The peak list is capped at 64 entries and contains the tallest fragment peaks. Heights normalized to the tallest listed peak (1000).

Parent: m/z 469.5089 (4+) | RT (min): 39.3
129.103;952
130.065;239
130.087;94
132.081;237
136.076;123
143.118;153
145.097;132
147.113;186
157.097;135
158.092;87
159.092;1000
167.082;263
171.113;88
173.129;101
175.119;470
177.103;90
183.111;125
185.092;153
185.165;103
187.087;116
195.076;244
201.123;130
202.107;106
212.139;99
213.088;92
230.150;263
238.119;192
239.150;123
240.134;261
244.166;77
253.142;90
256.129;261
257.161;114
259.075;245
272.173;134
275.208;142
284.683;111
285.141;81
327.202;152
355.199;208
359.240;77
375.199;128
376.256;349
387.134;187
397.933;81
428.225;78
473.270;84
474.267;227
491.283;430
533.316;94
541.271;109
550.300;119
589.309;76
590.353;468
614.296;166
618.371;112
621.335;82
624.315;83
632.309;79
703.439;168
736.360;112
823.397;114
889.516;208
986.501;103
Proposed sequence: EM(ox)QKVPSAVWIVDTKK
Match confidence: 99%
Modifications: oxidation on M2; Molecular formula: C84H139N21O25S; Calculated mass: 1873.9972 Da; Mass error: +5.0 ppm; Explained intensity: 48%; Organism: Streptomyces peucetius; Precursor neutral mass: 1874.006 Da; Residues whose order the peaks leave open: E1-V5, P6-V9
Peak annotations: 147.113 (y1), 275.208 (y2), 376.256 (y3), 491.283 (y4), 590.353 (y5), 703.439 (y6), 889.516 (y7), 632.309 (b5), 986.501 (b9), 129.103 (y1-H2O), 130.087 (y1-NH3), 473.270 (y4-H2O), 213.088 (b2-CH4SO), 259.075 (b2-H2O), 387.134 (b3-H2O), 614.296 (b5-H2O), 238.119 (internal-PSA-H2O), 256.129 (internal-PSA), 355.199 (internal-VPSA), 159.092 (immonium W)

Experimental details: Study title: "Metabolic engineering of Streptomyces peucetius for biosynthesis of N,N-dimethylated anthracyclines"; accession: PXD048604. Source species: Streptomyces peucetius subsp. caesius. The protein sample was treated with trypsin for digestion. These are HCD spectra acquired on Q Exactive HF.